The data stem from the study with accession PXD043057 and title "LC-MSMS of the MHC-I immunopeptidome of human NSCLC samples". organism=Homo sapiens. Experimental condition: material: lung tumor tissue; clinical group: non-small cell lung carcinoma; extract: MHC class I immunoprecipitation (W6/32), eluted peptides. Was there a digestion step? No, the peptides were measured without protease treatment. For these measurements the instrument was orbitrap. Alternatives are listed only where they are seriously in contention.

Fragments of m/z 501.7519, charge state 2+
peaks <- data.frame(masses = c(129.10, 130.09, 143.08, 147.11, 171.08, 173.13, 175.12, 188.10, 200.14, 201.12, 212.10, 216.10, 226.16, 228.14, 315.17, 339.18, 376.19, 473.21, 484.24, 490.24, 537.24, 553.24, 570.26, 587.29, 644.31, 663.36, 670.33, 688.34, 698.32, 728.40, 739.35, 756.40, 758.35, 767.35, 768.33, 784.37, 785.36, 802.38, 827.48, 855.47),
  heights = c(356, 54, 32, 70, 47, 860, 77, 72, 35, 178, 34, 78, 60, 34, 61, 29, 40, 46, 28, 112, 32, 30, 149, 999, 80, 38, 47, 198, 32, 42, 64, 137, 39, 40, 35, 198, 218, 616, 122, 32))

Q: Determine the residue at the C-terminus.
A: R = arginine.

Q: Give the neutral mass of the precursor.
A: 1001.489 Da, calculated as (m/z − 1.00728) × 2.

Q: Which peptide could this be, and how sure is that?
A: SLNTPNSNR, 99%

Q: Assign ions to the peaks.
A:
| m/z | ion |
|---|---|
| 587.29 | y5 |
| 173.13 | a2 |
| 802.38 | y7 |
| 785.36 | y7-NH3 |
| 784.37 | y7-H2O |
| 688.34 | y6 |
| 201.12 | b2 |
| 570.26 | y5-NH3 |
| 490.24 | y4 |
| 216.10 | internal NT |
| 175.12 | y1 |
| 188.10 | internal NT-CO |
| 315.17 | b3 |
| 670.33 | y6-H2O |
| 473.21 | y4-NH3 |
| 376.19 | y3 |
| 200.14 | internal LN-CO |
| 212.10 | internal PN |
| 228.14 | internal LN |

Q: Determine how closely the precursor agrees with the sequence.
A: That is an error of +0.2 ppm, since the calculated m/z is 501.7518.

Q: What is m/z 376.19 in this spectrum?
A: Ion y3 is the peak at m/z 376.19: the last 3 residues (SNR), charge 1+.

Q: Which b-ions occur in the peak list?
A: b2 and b3.